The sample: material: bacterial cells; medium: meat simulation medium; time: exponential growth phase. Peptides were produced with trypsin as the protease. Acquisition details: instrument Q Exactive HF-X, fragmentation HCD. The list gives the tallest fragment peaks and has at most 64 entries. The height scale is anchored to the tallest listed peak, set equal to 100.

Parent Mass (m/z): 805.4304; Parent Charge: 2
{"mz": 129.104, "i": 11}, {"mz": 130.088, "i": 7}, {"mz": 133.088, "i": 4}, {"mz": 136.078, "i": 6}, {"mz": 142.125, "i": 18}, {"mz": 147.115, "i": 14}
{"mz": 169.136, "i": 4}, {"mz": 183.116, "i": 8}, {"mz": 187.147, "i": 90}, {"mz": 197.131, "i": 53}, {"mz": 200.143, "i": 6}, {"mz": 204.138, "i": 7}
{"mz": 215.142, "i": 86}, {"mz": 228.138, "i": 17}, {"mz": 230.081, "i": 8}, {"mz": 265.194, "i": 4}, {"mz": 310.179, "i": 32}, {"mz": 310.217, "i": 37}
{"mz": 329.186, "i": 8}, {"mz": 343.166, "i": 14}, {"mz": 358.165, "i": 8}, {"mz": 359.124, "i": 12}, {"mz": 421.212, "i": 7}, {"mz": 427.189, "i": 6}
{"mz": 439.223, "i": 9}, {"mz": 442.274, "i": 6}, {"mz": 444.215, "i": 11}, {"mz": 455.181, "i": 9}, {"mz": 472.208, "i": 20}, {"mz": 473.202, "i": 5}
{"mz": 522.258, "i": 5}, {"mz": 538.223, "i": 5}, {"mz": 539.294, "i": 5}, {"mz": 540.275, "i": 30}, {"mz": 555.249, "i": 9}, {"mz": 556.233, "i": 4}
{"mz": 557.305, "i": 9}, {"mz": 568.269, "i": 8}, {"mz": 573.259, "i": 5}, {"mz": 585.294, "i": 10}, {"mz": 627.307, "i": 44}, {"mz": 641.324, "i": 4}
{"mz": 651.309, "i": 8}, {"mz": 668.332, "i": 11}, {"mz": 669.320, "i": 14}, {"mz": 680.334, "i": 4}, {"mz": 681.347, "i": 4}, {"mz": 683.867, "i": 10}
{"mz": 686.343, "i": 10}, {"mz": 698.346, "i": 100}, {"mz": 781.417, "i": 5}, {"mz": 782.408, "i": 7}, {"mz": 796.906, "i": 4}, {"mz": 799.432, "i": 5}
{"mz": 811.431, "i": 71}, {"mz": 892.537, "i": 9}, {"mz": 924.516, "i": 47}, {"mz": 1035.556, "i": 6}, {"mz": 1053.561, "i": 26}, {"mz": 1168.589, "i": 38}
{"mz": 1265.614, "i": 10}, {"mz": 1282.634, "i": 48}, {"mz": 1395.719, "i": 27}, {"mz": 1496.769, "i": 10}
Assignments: 129.104 is y1-H2O | 130.088 is y1-NH3 | 136.078 is imm Y | 147.115 is y1 | 187.147 is a2 | 197.131 is b2-H2O | 200.143 is int LN-CO | 215.142 is b2 | 228.138 is int LN | 230.081 is int ND | 310.179 is y2 | 310.217 is b3-H2O | 329.186 is int TLN | 343.166 is int LND | 358.165 is int DEL | 359.124 is int NDE | 421.212 is y3-H2O | 439.223 is y3 | 442.274 is b4 | 444.215 is int TLND | 472.208 is int LNDE | 522.258 is y4-H2O | 539.294 is b5-H2O | 540.275 is y4 | 557.305 is b5 | 627.307 is y5 | 668.332 is b6-H2O | 669.320 is b6-NH3 | 680.334 is y6-H2O | 686.343 is b6 | 698.346 is y6 | 781.417 is b7-H2O | 782.408 is b7-NH3 | 799.432 is b7 | 811.431 is y7 | 924.516 is y8 | 1035.556 is y9-H2O | 1053.561 is y9 | 1168.589 is y10 | 1265.614 is y11-NH3 | 1282.634 is y11 | 1395.719 is y12 | 1496.769 is y13
Call: ITLNDELIASTEYK
Estimated probability: 99%
Other contenders: -
Modifications: none; Formula: C71H116N16O26; Theoretical neutral mass: 1608.8247 Da; Precursor mass error: +13.4 ppm; Backbone bonds with an ion: 13 of 13; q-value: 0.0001; Precursor neutral mass: 1608.846 Da; Order not fixed by the main ion series: none